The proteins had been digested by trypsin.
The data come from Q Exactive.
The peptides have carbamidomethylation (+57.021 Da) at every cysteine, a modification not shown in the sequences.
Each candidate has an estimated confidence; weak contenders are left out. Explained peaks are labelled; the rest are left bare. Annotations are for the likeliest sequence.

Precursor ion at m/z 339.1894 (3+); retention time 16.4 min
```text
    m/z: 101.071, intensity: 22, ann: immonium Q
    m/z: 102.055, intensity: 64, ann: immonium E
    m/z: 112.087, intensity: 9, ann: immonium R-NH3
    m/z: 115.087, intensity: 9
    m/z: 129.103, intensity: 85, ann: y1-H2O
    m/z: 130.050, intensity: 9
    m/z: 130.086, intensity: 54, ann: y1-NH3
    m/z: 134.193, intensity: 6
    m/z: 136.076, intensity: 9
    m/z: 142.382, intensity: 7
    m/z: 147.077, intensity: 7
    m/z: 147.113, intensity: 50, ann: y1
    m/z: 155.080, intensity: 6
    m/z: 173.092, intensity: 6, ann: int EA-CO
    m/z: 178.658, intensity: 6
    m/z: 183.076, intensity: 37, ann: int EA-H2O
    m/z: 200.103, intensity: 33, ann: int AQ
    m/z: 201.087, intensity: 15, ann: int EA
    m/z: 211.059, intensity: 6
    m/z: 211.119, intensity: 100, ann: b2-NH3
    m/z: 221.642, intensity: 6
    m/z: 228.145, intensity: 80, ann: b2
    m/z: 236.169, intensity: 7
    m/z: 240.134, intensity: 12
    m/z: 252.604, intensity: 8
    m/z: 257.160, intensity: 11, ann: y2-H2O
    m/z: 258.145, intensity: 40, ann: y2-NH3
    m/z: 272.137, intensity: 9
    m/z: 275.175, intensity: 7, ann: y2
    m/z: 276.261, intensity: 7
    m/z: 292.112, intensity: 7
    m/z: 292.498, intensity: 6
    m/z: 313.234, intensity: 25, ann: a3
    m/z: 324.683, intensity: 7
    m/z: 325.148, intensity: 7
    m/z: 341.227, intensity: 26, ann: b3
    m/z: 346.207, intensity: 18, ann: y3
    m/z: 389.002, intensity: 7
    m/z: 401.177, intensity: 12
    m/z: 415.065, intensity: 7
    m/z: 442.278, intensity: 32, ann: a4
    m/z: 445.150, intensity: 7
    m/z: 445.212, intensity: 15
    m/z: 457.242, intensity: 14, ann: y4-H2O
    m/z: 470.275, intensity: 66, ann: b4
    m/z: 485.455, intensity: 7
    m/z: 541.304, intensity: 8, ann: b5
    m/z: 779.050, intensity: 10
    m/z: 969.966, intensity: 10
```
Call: ARLEAEAQK
Chance of being right: 0.99
Modifications: none
Molecular formula: C42H74N14O15
Intensity explained: 79%
Measured neutral mass: 1014.546 Da
Order taken from the database: A1-R2